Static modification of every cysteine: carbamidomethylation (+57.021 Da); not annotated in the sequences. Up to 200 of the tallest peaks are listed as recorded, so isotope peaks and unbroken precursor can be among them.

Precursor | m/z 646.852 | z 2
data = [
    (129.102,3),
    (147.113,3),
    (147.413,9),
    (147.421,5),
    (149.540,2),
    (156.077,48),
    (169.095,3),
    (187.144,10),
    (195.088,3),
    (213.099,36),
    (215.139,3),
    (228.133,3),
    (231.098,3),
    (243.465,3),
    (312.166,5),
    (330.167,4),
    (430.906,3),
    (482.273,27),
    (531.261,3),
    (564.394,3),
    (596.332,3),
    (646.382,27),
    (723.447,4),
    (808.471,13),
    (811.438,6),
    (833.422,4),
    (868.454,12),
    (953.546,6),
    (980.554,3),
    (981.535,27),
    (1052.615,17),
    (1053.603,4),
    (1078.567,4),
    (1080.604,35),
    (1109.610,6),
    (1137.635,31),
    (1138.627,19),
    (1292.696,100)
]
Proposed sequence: TLDIRPDGIVGH (confidence 0.99)
Molecular formula: C56H93N17O18
Matched intensity: 76%
Neutral mass: 1291.689 Da
Peptide ends: one end was not made by the enzyme
Stretches of unproven order: I4-D7
Fragment annotation: 1292.696: precursor, 156.077: y1, 213.099: y2, 1080.604: b10, 1137.635: b11, 981.535: b9, 482.273: y5, 1052.615: a10, 868.454: b8, 187.144: a2, 811.438: b7, 953.546: a9, 312.166: y3, 1078.567: y10, 330.167: b3, 833.422: y8-NH3, 215.139: b2, 596.332: y11 2+, 195.088: y2-H2O

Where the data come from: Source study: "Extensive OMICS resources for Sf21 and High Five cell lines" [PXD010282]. The study covers Spodoptera frugiperda and Trichoplusia ni. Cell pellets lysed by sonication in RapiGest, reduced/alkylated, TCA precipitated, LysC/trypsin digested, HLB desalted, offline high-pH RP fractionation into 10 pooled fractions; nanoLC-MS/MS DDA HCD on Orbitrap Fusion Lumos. The sample: strain: High Five; material: cells; extract: tryptic peptides, high pH reversed-phase prefractionated; method: MaxQuant Andromeda peak list, HCD FTMS. The proteins were cleaved with trypsin. These are deconvoluted peaks, so an ion of higher charge, the precursor included, can appear at its 1+ m/z.